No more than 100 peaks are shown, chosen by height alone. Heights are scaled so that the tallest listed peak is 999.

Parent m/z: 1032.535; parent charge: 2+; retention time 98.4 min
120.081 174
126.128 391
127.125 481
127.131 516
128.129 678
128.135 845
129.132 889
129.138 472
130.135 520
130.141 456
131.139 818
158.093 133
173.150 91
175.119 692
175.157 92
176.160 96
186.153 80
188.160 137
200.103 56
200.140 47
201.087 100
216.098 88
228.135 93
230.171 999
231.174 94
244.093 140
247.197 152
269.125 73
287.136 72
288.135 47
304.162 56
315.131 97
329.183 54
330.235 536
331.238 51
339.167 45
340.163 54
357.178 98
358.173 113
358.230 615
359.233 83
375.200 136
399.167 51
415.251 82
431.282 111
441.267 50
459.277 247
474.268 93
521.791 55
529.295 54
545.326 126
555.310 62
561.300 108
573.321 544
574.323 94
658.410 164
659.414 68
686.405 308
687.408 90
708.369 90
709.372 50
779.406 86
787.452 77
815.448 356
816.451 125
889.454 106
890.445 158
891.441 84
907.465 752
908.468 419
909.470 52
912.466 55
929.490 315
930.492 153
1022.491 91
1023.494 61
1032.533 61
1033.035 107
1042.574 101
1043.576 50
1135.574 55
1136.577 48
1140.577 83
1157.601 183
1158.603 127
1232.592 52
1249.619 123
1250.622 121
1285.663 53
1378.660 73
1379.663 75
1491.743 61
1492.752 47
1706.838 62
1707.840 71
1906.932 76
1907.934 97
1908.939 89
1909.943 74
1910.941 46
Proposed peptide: [TMT6plex]-QTNLENLDQAFSVAER 0.99
Mods: a TMT 6/10/11-plex tag on the N-terminus
Bond coverage: 15 of 15
Source protein: Plectin (Plec, Q9QXS1)
Observed mass: 2063.055 Da
Residues the ladder does not order: none
Fragment ions: 120.081 imm(F) | 126.128 tag reporter | 127.125 tag reporter | 127.131 tag reporter | 128.129 tag reporter | 128.135 tag reporter | 129.132 tag reporter | 129.138 tag reporter | 130.135 tag reporter | 130.141 tag reporter | 131.139 tag reporter | 158.093 y1-NH3 | 175.119 y1 | 200.103 int(QA) | 200.140 int(NL-CO) | 201.087 int(AE) | 216.098 int(TN) | 228.135 int(NL) | 230.171 intact tag | 231.174 intact tag M+1 | 244.093 int(EN) | 287.136 y2-NH3 | 304.162 y2 | 315.131 int(DQA) | 329.183 int(TNL) | 330.235 a1 | 331.238 a1 M+1 | 339.167 int(NLE-H2O) | 357.178 int(NLE) | 358.173 y3-NH3 | 358.230 b1 | 359.233 b1 M+1 | 375.200 y3 | 431.282 a2 | 441.267 b2-H2O | 459.277 b2 | 474.268 y4 | 545.326 a3 | 555.310 b3-H2O | 561.300 y5 | 573.321 b3 | 574.323 b3 M+1 | 658.410 a4 | 659.414 a4 M+1 | 686.405 b4 | 687.408 b4 M+1 | 708.369 y6 | 709.372 y6 M+1 | 779.406 y7 | 787.452 a5 | 815.448 b5 | 816.451 b5 M+1 | 889.454 y8-H2O | 890.445 y8-NH3 | 907.465 y8 | 908.468 y8 M+1 | 909.470 y8 M+2 | 912.466 b6-NH3 | 929.490 b6 | 930.492 b6 M+1 | 1022.491 y9 | 1023.494 y9 M+1 | 1032.533 precursor^2 | 1033.035 precursor^2 M+1 | 1042.574 b7 | 1043.576 b7 M+1 | 1135.574 y10 | 1136.577 y10 M+1 | 1140.577 b8-NH3 | 1157.601 b8 | 1158.603 b8 M+1 | 1232.592 y11-NH3 | 1249.619 y11 | 1250.622 y11 M+1 | 1285.663 b9 | 1378.660 y12 | 1379.663 y12 M+1 | 1491.743 y13 | 1492.752 y13 M+1 | 1706.838 y15 | 1707.840 y15 M+1

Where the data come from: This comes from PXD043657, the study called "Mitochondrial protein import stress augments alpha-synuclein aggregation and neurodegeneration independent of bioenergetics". Sample source (organism): Mus musculus. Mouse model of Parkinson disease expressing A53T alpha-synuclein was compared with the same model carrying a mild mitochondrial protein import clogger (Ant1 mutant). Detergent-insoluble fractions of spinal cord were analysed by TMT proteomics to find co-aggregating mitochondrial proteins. Sample details: material: spinal cord, Triton X-100 insoluble fraction; extract: 0.5% Triton X-100 insoluble fraction. Digestion of the proteins employed trypsin. These spectra were measured on Orbitrap Fusion Lumos.